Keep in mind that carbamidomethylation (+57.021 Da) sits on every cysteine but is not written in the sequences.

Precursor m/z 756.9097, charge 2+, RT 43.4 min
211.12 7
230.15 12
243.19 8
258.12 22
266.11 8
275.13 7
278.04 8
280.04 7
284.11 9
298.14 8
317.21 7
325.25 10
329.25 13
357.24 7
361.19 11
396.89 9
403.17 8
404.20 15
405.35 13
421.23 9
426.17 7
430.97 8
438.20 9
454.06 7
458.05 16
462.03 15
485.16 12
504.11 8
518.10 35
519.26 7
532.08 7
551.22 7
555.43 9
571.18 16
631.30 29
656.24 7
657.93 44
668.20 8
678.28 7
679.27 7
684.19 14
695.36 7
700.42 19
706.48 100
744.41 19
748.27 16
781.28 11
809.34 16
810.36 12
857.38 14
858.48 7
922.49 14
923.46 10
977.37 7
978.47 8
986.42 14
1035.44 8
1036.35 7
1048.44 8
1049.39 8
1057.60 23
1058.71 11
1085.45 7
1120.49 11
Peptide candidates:
1. TPPCAELIINSGIK - 99%
Chemical formula: C66H113N17O21S
Calculated monoisotopic mass: 1511.8018 Da
Precursor mass error: +2.0 ppm
Intensity explained: 45%
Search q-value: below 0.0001
Precursor neutral mass: 1511.805 Da
Order not fixed by the main ion series: P3-C4, G12-K14
Peak annotations:
243.19,y2-NH3
278.04,b3-H2O
317.21,y3
404.20,y4
438.20,b4-H2O
518.10,y5
519.26,y5 M+1
631.30,y6
656.24,b6
657.93,y12++
706.48,y13++
744.41,y7
857.38,y8
858.48,y8 M+1
977.37,b9-H2O
978.47,b9-NH3
986.42,y9
1057.60,y10
1058.71,y10 M+1

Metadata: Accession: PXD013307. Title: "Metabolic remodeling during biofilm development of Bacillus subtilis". Organism of origin: Bacillus subtilis subsp. subtilis NCIB 3610 = ATCC 6051 = DSM 10. Recorded for this sample: strain: NCIB 3610; material: pellicle biofilm cells; time: 28 h. Enzyme used for proteolysis: trypsin. Fragment ions were generated by HCD. MS2 resolution: low (0.5 m/z tolerance).